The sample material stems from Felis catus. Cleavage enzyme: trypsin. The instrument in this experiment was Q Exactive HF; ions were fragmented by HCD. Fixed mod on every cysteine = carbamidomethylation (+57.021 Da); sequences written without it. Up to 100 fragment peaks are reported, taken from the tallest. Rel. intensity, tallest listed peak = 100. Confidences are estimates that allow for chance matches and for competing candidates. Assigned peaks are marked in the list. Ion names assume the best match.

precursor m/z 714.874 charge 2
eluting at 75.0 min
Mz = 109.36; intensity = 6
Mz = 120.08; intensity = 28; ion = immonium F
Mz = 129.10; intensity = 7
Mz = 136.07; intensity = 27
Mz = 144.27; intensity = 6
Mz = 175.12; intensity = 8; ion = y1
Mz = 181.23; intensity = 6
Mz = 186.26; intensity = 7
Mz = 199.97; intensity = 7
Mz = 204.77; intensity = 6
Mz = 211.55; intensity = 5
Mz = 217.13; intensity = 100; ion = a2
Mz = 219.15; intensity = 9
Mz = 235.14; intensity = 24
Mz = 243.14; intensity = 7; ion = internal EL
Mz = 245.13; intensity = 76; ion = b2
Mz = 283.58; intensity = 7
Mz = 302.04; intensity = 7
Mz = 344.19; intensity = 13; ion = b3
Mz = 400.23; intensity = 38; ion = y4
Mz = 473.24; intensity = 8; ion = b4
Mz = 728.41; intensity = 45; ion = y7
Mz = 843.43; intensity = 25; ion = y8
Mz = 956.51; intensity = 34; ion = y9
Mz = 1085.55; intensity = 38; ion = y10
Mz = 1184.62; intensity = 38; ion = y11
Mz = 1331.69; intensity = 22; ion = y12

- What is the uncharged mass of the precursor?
  (m/z − 1.00728) × 2 = 1427.733 Da.

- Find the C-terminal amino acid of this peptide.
  R = arginine.

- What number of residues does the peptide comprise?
  Number of residues: 13.

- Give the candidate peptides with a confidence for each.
  PFVELDTNLPAGR (very high)

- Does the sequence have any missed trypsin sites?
  There are none.

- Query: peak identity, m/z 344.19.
  At m/z 344.19: b3, corresponding to the first 3 residues (PFV), charge 1+.

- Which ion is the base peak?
  m/z 217.13 represents a2, namely the first 2 residues (PF), charge 1+, minus CO.